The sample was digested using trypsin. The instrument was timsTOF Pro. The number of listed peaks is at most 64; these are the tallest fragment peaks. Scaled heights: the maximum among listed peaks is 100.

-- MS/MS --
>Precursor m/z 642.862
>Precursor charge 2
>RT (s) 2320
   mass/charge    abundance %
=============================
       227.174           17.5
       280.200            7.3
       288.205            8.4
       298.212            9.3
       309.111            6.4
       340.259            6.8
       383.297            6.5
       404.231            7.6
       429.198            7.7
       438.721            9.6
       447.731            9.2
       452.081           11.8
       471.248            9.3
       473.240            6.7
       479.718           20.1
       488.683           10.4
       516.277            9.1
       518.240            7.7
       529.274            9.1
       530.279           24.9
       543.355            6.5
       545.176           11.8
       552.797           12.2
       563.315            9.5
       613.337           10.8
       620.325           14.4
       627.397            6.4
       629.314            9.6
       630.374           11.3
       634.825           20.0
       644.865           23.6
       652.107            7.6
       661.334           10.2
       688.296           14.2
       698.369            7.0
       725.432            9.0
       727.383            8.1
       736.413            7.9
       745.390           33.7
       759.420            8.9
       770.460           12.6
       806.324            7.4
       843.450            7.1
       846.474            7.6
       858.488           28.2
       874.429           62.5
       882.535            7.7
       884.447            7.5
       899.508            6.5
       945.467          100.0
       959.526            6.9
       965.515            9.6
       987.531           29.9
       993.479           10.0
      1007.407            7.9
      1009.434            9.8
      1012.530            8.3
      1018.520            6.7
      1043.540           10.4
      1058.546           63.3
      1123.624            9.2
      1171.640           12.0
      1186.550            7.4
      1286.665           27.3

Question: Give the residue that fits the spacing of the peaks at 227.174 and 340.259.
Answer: Gap of 113.085 observed, consistent with residue mass 113.084 for leucine or isoleucine (L/I).

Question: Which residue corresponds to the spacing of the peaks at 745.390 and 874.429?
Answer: With a residue mass of 129.043, glutamate (E) matches the gap of 129.039.

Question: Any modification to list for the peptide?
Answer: No reportable modification.

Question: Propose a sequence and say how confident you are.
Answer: IILAEDNDILR (confidence 99%)

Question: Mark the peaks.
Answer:
227.17  b2
288.21  y2
298.21  int. ILA
340.26  b3
429.20  y7-NH3^2
473.24  y8^2
613.34  y5-NH3
727.38  y6-H2O
745.39  y6
874.43  y7
884.45  b8
945.47  y8
1058.55  y9
1171.64  y10

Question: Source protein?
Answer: Response regulator receiver protein (Fjoh_3924, A5FCY9), residues 3 to 13.